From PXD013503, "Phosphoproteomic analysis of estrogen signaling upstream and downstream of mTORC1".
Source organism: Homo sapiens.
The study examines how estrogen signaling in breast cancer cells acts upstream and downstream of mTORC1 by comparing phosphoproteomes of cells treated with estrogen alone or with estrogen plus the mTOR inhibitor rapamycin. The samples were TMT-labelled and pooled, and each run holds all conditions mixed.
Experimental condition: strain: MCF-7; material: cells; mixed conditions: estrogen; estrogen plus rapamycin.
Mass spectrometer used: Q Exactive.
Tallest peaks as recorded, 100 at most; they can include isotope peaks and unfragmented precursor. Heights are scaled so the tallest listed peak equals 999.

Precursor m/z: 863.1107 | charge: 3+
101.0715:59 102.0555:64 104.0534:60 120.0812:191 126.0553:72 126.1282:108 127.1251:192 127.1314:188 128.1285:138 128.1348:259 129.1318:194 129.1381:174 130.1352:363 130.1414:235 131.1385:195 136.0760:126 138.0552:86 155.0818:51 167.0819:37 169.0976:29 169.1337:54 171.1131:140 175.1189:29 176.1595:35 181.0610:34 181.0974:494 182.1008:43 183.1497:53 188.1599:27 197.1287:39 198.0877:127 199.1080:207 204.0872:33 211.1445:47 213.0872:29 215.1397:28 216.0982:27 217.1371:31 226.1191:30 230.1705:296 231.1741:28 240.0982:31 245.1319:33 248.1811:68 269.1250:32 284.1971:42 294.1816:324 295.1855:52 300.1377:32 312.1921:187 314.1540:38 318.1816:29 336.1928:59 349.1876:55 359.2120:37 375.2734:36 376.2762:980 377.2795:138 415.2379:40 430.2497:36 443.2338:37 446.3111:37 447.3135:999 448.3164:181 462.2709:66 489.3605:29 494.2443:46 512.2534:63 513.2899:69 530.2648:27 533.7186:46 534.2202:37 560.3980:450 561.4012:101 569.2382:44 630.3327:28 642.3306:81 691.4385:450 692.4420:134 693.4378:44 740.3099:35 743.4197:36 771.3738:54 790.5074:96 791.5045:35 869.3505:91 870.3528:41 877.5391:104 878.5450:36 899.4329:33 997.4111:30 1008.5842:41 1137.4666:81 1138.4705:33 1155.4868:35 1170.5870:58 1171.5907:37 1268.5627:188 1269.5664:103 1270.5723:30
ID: (tmt)-EAT(ph)EEQSALPTLMSVMLAK(tmt)
Estimated probability: 99%
Alternative assignments: none
Mods: a TMT 6/10/11-plex tag on the N-terminus, phosphorylation on T3 and a TMT 6/10/11-plex tag on K19
Calculated mass: 2586.3092 Da
Error: +0.4 ppm
Bonds covered: 14 of 18
Protein: Serine/threonine-protein kinase tousled-like 2 (TLK2, Q86UE8)
Position in protein: 138-156
Protein's organism: Homo sapiens
Precursor neutral mass: 2586.310 Da
Fragment matches: immonium Q 101.0715, immonium E 102.0555, immonium M 104.0534, reporter ion 126.1282, reporter ion 127.1251, reporter ion 127.1314, reporter ion 128.1285, reporter ion 128.1348, reporter ion 129.1318, reporter ion 129.1381, reporter ion 130.1352, reporter ion 130.1414, reporter ion 131.1385, int(PT-CO) 171.1131, int(PT-H2O) 181.0974, int(PT-H2O) 13C 182.1008, int(LP-CO) 183.1497, int(TL-H2O) 197.1287, int(QS-H2O) 198.0877, int(PT) 199.1080, int(LP) 211.1445, int(TL) 215.1397, int(QS) 216.0982, int(LM-CO) 217.1371, tag ion 230.1705, tag ion 13C 231.1741, int(LM) 245.1319, int(LPT-H2O) 294.1816, int(LPT-H2O) 13C 295.1855, int(LPT) 312.1921, b1 359.2120, y1 376.2762, y1 13C 377.2795, int(VMLA) 415.2379, b2 430.2497, int(PTLM) 443.2338, y2 447.3135, y2 13C 448.3164, b3-H3PO4 513.2899, int(PTLMS) 530.2648, y3 560.3980, y3 13C 561.4012, b4-H3PO4 642.3306, y4 691.4385, y4 13C 692.4420, y4 13C2 693.4378, b4 740.3099, b5-H3PO4 771.3738, y5 790.5074, y5 13C 791.5045, b5 869.3505, b5 13C 870.3528, y6 877.5391, y6 13C 878.5450, b6-H3PO4 899.4329, b6 997.4111, y7 1008.5842, b8-H2O 1137.4666, b8-H2O 13C 1138.4705, b8 1155.4868, b9-H3PO4 1170.5870, b9-H3PO4 13C 1171.5907, b9 1268.5627, b9 13C 1269.5664, b9 13C2 1270.5723